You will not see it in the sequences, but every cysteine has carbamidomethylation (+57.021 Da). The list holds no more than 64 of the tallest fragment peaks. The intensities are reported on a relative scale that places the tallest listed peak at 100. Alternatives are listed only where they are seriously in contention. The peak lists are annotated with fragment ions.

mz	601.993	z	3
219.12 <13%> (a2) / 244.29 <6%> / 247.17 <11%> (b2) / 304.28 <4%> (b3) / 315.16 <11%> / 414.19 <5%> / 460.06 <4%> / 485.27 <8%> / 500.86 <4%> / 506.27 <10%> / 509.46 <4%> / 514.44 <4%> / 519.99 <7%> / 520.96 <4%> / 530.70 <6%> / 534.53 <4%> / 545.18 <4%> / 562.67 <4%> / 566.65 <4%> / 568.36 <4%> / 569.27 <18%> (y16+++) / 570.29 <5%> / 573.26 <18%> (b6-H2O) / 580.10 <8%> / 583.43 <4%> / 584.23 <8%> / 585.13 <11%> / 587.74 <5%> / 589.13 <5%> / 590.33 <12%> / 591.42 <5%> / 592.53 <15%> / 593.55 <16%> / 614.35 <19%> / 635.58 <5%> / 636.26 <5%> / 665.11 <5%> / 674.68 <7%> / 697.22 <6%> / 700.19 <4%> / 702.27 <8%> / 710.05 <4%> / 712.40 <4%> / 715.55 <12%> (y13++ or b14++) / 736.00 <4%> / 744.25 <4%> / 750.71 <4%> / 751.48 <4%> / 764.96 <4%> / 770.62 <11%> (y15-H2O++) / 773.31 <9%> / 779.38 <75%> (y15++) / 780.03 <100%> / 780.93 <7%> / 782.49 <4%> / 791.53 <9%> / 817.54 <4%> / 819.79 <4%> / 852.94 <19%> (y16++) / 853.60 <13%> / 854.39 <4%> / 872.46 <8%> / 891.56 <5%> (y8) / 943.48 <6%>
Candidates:
* VFGATDGHKFVNGVLDK (99%)
PTMs: none
Elemental formula: C82H126N22O24
Monoisotopic mass: 1802.9315 Da
Bond coverage: 4 of 16
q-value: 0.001
Measured neutral mass: 1802.957 Da
Residues whose order the peaks leave open: A4-K9, F10-K17

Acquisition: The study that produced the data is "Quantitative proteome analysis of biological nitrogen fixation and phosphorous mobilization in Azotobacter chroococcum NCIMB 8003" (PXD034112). The sample: organism: Azotobacter chroococcum; strain: NCIMB 8003; material: cells. Digested with trypsin. Measured on Orbitrap Fusion (CID). Low-resolution MS/MS; allow 0.5 m/z on fragment masses.